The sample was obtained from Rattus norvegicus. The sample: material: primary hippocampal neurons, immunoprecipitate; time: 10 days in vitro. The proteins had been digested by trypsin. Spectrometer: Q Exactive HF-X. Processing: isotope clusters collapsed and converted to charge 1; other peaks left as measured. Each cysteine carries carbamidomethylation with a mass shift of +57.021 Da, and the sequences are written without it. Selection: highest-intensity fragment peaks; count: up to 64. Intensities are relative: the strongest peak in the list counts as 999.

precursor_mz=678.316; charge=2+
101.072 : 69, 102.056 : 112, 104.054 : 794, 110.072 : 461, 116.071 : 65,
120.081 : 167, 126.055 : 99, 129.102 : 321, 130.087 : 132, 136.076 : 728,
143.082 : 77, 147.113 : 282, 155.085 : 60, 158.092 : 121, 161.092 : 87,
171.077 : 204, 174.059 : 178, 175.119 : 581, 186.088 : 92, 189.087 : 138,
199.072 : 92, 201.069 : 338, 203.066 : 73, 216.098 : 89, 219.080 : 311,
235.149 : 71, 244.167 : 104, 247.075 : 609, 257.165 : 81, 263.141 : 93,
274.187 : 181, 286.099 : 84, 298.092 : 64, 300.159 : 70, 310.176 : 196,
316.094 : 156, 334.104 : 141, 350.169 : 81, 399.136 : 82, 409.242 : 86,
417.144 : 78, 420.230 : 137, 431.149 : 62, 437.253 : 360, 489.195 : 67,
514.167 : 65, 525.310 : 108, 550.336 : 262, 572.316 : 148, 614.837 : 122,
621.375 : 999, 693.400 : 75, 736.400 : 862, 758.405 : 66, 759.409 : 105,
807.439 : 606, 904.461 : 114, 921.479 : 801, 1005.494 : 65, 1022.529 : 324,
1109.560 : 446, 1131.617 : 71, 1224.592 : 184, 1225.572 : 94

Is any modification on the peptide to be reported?
None to report.

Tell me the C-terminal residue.
It is arginine (R).

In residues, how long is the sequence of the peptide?
12 residues in total.

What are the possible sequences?
MDSTNADALYVR
Match confidence: secure

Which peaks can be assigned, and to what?
104.054: Imm-M
136.076: Imm-Y
158.092: y1-17
161.092: ST-28 internal
171.077: ST-18 internal
175.119: y1
186.088: NA internal
189.087: ST internal
203.066: DS internal
216.098: TN internal
219.080: a2
247.075: b2
257.165: y2-17
263.141: YV internal
274.187: y2
300.159: DAL internal
316.094: b3-18
334.104: b3
417.144: b4-18
420.230: y3-17
437.253: y3
550.336: y4
621.375: y5
736.400: y6
807.439: y7
904.461: y8-17
921.479: y8
1005.494: y9-17
1022.529: y9
1109.560: y10
1224.592: y11

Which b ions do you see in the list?
b2 and b3.